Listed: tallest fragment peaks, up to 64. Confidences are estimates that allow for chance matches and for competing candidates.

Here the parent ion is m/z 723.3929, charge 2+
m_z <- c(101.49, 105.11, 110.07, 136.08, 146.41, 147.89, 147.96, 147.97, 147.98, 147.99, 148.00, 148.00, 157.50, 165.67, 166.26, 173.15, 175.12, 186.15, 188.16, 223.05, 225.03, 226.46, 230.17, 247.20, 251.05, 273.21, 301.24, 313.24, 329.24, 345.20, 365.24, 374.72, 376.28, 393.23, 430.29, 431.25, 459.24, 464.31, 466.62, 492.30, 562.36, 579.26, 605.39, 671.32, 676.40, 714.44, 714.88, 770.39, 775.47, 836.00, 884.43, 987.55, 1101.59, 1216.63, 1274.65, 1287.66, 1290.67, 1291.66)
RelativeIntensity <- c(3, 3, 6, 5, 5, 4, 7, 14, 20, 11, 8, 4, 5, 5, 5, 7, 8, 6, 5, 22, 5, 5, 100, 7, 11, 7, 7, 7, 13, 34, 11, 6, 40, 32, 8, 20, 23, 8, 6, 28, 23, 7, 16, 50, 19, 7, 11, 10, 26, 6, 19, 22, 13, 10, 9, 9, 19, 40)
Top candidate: (+229.16)-DNPDVNWK(+229.16)
Posterior probability: 0.99
Other possibilities: none close
Modified residues: a TMT 6/10/11-plex tag on the N-terminus and a TMT 6/10/11-plex tag on K8; Theoretical neutral mass: 1444.7716 Da; Intensity explained: 48%; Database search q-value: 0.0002
Matched peaks: 230.17 = cleaved tag; 345.20 = b1; 376.28 = y1; 431.25 = a2; 459.24 = b2; 562.36 = y2; 671.32 = b4; 676.40 = y3; 714.88 = precursor-NH3(2+); 770.39 = b5; 775.47 = y4; 884.43 = b6; 987.55 = y6; 1101.59 = y7

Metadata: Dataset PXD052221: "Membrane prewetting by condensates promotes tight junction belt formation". The sample was prepared from Canis lupus familiaris. Conditions of this sample: strain: MDCK-II. Peptides were generated by digestion with trypsin. Instrument | Orbitrap Fusion Lumos.